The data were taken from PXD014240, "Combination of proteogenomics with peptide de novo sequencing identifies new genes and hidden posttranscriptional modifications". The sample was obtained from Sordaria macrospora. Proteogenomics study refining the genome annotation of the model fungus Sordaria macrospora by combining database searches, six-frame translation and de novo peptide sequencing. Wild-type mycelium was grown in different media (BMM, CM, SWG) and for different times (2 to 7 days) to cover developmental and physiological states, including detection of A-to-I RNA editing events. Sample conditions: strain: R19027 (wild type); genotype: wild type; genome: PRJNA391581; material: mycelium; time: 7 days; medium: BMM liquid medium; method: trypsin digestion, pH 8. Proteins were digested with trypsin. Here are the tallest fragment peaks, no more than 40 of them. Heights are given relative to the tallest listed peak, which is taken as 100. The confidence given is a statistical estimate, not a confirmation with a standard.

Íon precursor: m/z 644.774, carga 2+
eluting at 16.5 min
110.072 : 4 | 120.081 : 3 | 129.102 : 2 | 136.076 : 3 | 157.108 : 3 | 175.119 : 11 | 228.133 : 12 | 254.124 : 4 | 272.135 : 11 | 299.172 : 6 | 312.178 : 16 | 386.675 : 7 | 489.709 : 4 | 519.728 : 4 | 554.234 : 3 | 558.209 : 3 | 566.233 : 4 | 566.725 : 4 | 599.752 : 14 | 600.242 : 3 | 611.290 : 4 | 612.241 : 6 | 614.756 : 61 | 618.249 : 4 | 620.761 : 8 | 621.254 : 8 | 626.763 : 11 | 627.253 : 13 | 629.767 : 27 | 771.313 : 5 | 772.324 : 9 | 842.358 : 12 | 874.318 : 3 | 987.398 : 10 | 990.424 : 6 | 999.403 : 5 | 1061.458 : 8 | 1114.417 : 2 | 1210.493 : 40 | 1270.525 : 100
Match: RDFM[Oxidation]DAM[Oxidation]SQR
P(correct): 90%
Other candidates: nothing close
PTMs: oxidation on M4 and oxidation on M7
Molecular formula: C50H81N17O19S2
Theoretical neutral mass: 1287.5336 Da
Bond coverage: 4 of 9
Source protein: Hepatocellular carcinoma-associated antigen 59-domain-containing protein (SMACR_04287, A0A8S9A0R2)
Position in protein: 365-374
Species: Sordaria macrospora
Observed mass: 1287.533 Da
Fragment annotation: 120.08 -> immonium F, 157.11 -> y1-H2O, 175.12 -> y1, 254.12 -> b2-H2O, 272.14 -> b2, 558.21 -> y9-NH3²⁺, 566.23 -> b4, 566.73 -> y9²⁺, 999.40 -> y8-H2O, 1114.42 -> b9